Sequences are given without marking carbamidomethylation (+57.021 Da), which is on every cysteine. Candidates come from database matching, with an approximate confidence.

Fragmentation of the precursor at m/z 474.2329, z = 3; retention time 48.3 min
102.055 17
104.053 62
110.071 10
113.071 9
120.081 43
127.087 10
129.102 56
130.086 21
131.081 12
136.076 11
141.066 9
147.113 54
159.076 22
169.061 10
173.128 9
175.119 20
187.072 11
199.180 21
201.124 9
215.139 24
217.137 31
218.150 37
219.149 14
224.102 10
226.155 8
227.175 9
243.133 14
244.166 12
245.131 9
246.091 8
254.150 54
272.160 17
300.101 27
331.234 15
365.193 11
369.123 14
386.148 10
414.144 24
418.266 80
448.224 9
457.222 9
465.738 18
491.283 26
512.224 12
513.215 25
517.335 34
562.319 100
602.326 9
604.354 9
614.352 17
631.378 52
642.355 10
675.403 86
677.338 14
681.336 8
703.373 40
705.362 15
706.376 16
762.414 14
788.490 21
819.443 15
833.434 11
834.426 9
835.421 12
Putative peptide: VFEDPDNPGKFR [more likely than not]
Annotated peaks: 102.06 [imm E], 120.08 [imm F], 175.12 [y1], 219.15 [a2], 457.22 [y8-17(2+)], 465.74 [y8(2+)], 604.35 [y5], 833.43 [y7]
Another precursor seems to contribute: EGMNVSLAK (2+, m/z 474.74): 147.11 [y1], 187.07 [b2], 218.15 [y2], 331.23 [y3], 418.27 [y4], 517.34 [y5], 631.38 [y6], 762.41 [y7], 819.44 [y8]

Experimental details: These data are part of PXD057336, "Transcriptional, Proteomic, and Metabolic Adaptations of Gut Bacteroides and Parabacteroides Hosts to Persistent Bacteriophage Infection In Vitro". Digestion: trypsin. Spectra from Orbitrap Exploris 480, fragmentation method HCD.